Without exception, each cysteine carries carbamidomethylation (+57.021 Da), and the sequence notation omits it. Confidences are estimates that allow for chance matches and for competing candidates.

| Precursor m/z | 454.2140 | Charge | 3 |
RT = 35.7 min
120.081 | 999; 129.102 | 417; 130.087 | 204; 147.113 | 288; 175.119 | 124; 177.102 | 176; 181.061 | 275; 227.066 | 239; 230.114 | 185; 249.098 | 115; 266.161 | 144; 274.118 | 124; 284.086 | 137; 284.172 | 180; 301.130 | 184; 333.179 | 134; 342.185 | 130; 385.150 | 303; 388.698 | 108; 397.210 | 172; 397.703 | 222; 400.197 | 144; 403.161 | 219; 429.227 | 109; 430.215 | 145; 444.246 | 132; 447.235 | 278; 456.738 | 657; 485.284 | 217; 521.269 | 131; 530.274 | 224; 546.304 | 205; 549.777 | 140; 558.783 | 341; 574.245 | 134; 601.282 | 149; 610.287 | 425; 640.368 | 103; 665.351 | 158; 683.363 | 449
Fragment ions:
y1 147.113
y2 284.172
y3 447.235
y4 546.304
y5 683.363
y5^2+ 342.185
y7^2+ 456.738
y8^2+ 530.274
y9^2+ 558.783
y1-H2O 129.102
y1-NH3 130.087
y2-H2O 266.161
y3-H2O 429.227
y6-NH3^2+ 397.703
y8-H2O^2+ 521.269
y9-H2O^2+ 549.777
b2-H2O 227.066
b3-H2O 284.086
internal TQ 230.114
internal YH 301.130
internal HVY 400.197
F immonium 120.081
Top candidate: EN[Deamidated]GFTQHVYHK
ID confidence: 0.99
Calculated mass: 1359.6208 Da
Matched intensity: 65%
From protein: La-related protein 1 (LARP1, Q6PKG0)
Protein positions: 882-892
Order not fixed by the main ion series: E1-N2, T5-Q6

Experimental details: Taxon: Homo sapiens. Sample details: run type: fraction series; strain: HEK293; material: cells; dose: 250 µg peptide; fraction: 05. Enzyme used for proteolysis: trypsin. Tandem mass spectra were obtained by HCD.